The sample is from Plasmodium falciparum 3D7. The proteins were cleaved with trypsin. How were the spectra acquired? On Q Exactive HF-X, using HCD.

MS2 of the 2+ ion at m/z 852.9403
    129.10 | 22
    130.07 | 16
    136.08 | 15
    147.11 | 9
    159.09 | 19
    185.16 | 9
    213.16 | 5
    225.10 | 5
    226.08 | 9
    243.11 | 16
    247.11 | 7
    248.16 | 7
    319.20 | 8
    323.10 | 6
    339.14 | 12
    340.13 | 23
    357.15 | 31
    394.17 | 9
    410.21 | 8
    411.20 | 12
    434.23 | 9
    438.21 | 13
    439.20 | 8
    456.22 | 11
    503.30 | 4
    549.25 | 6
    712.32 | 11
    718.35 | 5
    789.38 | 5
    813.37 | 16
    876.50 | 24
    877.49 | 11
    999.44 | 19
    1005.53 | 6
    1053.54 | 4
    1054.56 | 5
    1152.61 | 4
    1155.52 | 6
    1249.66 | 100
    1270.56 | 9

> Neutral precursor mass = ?
From (m/z − 1.00728) × 2 we get 1703.866 Da.

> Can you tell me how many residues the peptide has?
14 amino acid residues.

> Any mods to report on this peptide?
None to report.

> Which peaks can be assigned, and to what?
503.30 y4; 876.50 y7 +PYI; 1005.53 y8 +E; 1152.61 y9 +F; 1249.66 y10 +P; 243.11 b2 +QN; 357.15 b3 +N; 456.22 b4 +V; 225.10 b2-H2O; 226.08 b2-NH3; 339.14 b3-H2O; 340.13 b3-NH3; 438.21 b4-H2O; 439.20 b4-NH3; 136.08 immonium Y

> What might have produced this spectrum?
  QNNVPFEPYIISQR - 99%